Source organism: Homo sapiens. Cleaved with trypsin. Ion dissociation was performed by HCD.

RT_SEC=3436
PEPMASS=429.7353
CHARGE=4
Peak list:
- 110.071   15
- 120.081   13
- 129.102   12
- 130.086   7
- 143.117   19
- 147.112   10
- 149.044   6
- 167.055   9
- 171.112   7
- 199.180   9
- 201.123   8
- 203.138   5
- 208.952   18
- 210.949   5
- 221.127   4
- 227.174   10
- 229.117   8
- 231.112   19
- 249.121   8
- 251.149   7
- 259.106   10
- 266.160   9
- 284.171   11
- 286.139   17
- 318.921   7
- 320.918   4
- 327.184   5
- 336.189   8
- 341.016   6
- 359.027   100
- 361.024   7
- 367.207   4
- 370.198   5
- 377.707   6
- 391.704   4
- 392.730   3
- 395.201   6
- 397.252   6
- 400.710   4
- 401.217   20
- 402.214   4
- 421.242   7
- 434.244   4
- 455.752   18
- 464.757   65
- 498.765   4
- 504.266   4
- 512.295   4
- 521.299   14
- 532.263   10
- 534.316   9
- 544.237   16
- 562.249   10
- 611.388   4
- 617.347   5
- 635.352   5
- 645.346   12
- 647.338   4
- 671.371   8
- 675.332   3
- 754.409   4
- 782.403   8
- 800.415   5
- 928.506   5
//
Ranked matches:
* EFGIDLISGLHHLHK, confident, 99%
Elemental formula: C79H122N22O21 | Calculated monoisotopic mass: 1714.9155 Da | Error: -2.0 ppm | Explained intensity: 45% | Organism: Homo sapiens | Stretches of unproven order: E1-I4
Peak assignments:
mz,ion
110.071,imm(H)
120.081,imm(F)
129.102,y1-H2O+
130.086,y1-NH3+
147.112,y1+
249.121,a2+
259.106,b2-H2O+
266.160,y2-H2O+
284.171,y2+
286.139,GID internal
336.189,y5++
392.730,y6++
395.201,SGLH internal
397.252,y3+
421.242,y7++
455.752,y8-H2O++
464.757,y8++
512.295,y9-H2O++
521.299,y9++
534.316,y4+
544.237,b5-H2O+
562.249,b5+
635.352,y11++
647.338,a6+
671.371,y5+
675.332,b6+
928.506,y8+